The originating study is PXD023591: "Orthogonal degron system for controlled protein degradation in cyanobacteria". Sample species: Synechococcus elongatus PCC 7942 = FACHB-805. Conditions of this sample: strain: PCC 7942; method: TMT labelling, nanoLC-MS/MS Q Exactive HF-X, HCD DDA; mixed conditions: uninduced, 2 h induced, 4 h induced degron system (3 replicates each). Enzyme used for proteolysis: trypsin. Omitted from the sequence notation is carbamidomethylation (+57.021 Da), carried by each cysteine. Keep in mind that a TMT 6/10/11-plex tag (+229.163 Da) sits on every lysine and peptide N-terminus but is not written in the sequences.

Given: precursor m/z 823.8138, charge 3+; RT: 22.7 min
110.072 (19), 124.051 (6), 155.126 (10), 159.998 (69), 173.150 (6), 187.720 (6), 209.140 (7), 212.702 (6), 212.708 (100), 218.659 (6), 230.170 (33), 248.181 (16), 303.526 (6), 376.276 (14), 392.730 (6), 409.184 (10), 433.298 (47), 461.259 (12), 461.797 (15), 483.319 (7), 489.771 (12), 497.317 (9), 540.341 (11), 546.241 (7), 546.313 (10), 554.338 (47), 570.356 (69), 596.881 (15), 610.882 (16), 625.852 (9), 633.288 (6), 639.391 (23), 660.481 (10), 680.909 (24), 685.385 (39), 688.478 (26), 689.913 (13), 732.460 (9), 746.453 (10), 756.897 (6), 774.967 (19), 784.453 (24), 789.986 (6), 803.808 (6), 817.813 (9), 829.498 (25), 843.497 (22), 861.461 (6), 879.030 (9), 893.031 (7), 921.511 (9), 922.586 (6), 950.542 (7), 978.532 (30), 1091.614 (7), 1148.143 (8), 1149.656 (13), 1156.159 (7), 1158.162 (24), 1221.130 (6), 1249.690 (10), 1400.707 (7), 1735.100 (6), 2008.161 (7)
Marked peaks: 376.28 y1; 433.30 y2; 570.36 y3; 685.39 y4; 784.45 y5; 392.73 y5++; 921.51 y6; 461.26 y6++; 978.53 y7; 489.77 y7++; 1091.61 y8; 546.31 y8++; 1249.69 y10; 688.48 b2; 922.59 b4; 461.80 b4++; 497.32 b5++; 554.34 b6++; 610.88 b7++; 639.39 b8++; 689.91 b9++; 746.45 b10++; 774.97 b11++; 843.50 b12++; 893.03 b13++; 950.54 b14++; 680.91 b9-H2O++; 660.48 a2; 817.81 precursor-H2O+++; 409.18 int. GHVD; 110.07 imm(H); 230.17 tag ion
Proposed peptide: TKPHANIGTIGHVDHGK
How sure: 99%
Mods: only the fixed ones; Monoisotopic mass: 2468.4221 Da; Explained intensity: 58%; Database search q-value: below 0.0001; Protein: Elongation factor Tu (tuf, P33171); Location: 9-25; Taxon: Synechococcus elongatus; Observed mass: 2468.420 Da